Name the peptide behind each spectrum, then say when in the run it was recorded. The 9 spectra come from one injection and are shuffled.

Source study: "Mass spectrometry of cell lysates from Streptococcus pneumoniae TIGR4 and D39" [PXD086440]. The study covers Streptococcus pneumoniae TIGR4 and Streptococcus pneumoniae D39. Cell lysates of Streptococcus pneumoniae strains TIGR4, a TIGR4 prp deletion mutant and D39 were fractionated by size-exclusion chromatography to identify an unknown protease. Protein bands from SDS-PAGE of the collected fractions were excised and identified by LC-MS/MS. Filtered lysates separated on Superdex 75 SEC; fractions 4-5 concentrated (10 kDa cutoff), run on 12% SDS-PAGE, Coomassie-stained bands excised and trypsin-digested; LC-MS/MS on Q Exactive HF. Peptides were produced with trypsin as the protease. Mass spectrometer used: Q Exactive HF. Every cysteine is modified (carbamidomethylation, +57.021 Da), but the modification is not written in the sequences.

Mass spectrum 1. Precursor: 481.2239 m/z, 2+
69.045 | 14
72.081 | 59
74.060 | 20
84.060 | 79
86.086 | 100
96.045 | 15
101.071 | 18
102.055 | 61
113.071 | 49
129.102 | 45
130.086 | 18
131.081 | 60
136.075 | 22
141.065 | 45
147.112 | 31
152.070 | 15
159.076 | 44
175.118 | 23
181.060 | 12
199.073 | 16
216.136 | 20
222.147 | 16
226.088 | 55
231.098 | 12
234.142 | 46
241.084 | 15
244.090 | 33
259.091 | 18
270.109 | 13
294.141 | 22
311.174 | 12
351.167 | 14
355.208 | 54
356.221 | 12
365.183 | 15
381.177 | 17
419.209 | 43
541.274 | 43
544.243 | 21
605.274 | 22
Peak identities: {"102.055": "a1+", "355.208": "y3-CH4SO+", "419.209": "y3+", "541.274": "y5-CH4SO+", "244.090": "b2+", "175.118": "y1+", "605.274": "y5+", "351.167": "y6-NH3++"}
Candidate: ENLGEPM[Oxidation]R 95%
tR = 16.5 min

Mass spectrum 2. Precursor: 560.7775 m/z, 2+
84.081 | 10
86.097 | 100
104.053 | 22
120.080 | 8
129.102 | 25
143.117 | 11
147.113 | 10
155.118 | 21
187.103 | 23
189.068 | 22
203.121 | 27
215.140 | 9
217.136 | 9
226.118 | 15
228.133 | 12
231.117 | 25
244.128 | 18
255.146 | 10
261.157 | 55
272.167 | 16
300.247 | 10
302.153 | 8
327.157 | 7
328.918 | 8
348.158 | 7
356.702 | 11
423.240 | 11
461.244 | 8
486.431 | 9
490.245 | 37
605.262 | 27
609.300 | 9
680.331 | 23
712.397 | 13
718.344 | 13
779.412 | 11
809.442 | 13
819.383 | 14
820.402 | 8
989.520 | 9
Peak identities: {"86.097": "immonium L/I", "490.245": "y4+", "605.262": "y5+", "189.068": "b2+", "104.053": "immonium M", "272.167": "y2+", "819.383": "y7+", "718.344": "y6+", "255.146": "y2-NH3+", "989.520": "y9+", "302.153": "b3+"}
Candidate: MGLTLDMSPR 99%
tR = 65.1 min

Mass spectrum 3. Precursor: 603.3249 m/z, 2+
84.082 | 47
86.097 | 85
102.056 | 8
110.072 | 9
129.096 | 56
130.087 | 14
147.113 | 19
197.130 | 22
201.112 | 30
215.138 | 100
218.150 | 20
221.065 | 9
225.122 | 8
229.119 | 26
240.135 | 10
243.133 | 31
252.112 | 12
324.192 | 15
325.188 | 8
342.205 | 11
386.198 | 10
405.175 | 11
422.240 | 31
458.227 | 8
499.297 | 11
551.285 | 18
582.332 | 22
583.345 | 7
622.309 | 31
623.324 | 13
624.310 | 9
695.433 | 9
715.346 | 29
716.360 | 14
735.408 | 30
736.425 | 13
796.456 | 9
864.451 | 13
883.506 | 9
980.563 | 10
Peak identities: {"215.138": "a2+", "86.097": "immonium L/I", "84.082": "immonium K-NH3", "422.240": "y4+", "243.133": "b2+", "622.309": "y6+", "735.408": "y7+", "229.119": "int. VE", "218.150": "y2+", "147.113": "y1+", "551.285": "y5+", "324.192": "b3-H2O+", "130.087": "y1-NH3+", "864.451": "y8+", "342.205": "b3+", "405.175": "int. AEGF", "225.122": "b2-H2O+", "102.056": "a1+"}
Candidate: EIVELAEGFAK 99%
tR = 69.9 min

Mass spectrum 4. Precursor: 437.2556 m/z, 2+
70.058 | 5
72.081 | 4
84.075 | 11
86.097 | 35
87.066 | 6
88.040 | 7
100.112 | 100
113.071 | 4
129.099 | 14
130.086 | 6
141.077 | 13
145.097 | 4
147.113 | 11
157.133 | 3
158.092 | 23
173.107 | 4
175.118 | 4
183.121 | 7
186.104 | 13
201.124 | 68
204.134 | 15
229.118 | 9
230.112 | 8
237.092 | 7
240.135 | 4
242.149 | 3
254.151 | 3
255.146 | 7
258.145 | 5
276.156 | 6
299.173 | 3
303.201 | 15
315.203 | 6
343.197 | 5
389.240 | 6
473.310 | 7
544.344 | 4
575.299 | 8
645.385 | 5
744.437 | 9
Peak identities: {"201.124": "a2+", "86.097": "immonium L/I", "204.134": "y2+", "303.201": "y3+", "147.113": "y1+", "229.118": "b2+", "230.112": "int. TAG", "88.040": "a1+", "473.310": "y5+", "130.086": "y1-NH3+", "343.197": "int. LTAG", "645.385": "y7+", "72.081": "immonium V", "544.344": "y6+", "242.149": "int. AGI"}
Candidate: DLTAGIVGK 99%
tR = 24.1 min

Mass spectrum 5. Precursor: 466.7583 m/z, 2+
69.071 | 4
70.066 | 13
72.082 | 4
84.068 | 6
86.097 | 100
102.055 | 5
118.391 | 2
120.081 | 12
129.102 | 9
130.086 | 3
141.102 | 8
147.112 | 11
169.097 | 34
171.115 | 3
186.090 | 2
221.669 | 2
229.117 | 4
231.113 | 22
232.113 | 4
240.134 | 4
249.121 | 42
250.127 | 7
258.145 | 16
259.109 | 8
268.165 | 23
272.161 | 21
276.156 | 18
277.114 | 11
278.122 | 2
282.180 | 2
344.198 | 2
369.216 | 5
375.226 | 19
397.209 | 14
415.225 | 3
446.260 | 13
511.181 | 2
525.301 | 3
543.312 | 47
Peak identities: {"86.097": "immonium L/I", "543.312": "y5+", "249.121": "a2+", "169.097": "int. PA", "268.165": "int. PAV", "272.161": "y5++", "375.226": "y3+", "276.156": "y2+", "258.145": "y2-H2O+", "397.209": "int. PAVE", "70.066": "immonium P", "446.260": "y4+", "120.081": "immonium F", "277.114": "b2+", "147.112": "y1+", "129.102": "y1-H2O+", "259.109": "b2-H2O+", "141.102": "int. PA-CO", "102.055": "a1+", "72.082": "immonium V", "229.117": "int. VE", "130.086": "y1-NH3+", "525.301": "y5-H2O+", "282.180": "int. IPA"}
Candidate: EFIPAVEK 99%
tR = 41.6 min

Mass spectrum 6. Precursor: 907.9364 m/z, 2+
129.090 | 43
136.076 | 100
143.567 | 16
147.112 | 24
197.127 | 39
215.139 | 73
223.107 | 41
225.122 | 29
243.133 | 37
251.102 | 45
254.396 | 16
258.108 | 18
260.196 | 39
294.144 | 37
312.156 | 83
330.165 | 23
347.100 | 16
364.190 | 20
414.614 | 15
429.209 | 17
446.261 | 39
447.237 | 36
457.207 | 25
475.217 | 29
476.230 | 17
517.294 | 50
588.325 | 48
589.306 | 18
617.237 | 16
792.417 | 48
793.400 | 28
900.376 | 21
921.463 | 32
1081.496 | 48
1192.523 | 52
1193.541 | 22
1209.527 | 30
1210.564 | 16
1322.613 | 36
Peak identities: {"136.076": "immonium Y", "312.156": "b3-H2O+", "215.139": "a2+", "1192.523": "y11-NH3+", "517.294": "y5+", "1081.496": "y10+", "792.417": "y8+", "588.325": "y6+", "251.102": "int. SY", "223.107": "int. SY-CO", "260.196": "y2+", "446.261": "y4+", "243.133": "b2+", "921.463": "y9+", "1209.527": "b10-H2O+", "475.217": "b4-H2O+", "225.122": "b2-H2O+", "147.112": "y1+", "330.165": "b3+", "258.108": "int. AGE", "347.100": "int. CEG"}
Candidate: EISYIQCEGFAAGELK 99%
tR = 69.8 min

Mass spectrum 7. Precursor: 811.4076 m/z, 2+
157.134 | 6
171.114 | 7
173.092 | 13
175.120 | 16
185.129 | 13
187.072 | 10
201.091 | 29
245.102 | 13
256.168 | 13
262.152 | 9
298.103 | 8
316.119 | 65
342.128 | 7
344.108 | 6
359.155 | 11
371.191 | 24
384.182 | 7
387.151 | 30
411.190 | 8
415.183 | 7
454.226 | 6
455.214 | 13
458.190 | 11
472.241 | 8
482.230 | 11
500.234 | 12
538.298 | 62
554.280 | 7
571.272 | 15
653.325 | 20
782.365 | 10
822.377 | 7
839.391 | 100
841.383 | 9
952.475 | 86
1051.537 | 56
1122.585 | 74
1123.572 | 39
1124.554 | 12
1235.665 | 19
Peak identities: {"839.391": "y7+", "952.475": "y8+", "1122.585": "y10+", "316.119": "b3+", "538.298": "y4+", "1051.537": "y9+", "387.151": "b4+", "371.191": "int. DALA", "653.325": "y5+", "1235.665": "y11+", "175.120": "y1+", "571.272": "b6+", "185.129": "int. AL", "256.168": "int. ALA", "173.092": "a2+", "500.234": "b5+", "482.230": "b5-H2O+", "359.155": "a4+", "782.365": "y6+", "187.072": "int. DA", "262.152": "y2+", "411.190": "y7-H2O++", "472.241": "a5+", "298.103": "b3-H2O+", "415.183": "int. LGED", "822.377": "y7-NH3+", "171.114": "int. AV", "157.134": "int. AL-CO"}
Candidate: AEDALAVLGEDYLSR 99%
tR = 80.9 min

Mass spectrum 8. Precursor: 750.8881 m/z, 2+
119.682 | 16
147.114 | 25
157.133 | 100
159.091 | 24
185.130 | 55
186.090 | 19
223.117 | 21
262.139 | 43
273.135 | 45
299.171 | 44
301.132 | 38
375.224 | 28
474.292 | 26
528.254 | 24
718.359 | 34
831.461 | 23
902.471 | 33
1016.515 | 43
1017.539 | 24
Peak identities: {"157.133": "a2+", "185.130": "b2+", "273.135": "int. NW-CO", "299.171": "b3+", "262.139": "y2+", "1016.515": "y9+", "301.132": "int. NW", "718.359": "y6+", "902.471": "y8+", "375.224": "y3+", "474.292": "y4+", "147.114": "y1+", "159.091": "immonium W", "528.254": "int. INWN", "831.461": "y7+"}
Candidate: AINWNAIEDVIDK 99%
tR = 84.7 min

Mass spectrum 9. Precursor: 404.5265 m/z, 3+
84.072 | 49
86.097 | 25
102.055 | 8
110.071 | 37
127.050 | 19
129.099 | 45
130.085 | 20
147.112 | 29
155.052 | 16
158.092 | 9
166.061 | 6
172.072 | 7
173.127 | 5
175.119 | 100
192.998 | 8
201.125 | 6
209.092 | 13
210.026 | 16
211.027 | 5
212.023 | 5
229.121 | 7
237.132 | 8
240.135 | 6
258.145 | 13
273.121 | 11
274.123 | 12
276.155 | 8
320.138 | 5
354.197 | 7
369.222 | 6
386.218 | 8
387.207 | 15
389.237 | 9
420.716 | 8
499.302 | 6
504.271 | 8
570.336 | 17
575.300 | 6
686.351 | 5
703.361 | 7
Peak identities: {"110.071": "immonium H", "147.112": "y1+", "86.097": "immonium L/I", "130.085": "y1-NH3+", "258.145": "y2-H2O+", "273.121": "a3+", "389.237": "y3+", "102.055": "immonium E", "276.155": "y2+", "420.716": "y7++", "504.271": "y4+", "172.072": "b2+", "703.361": "y6+", "575.300": "y5+"}
Candidate: GNEAHQADLEK 99%
tR = 13.3 min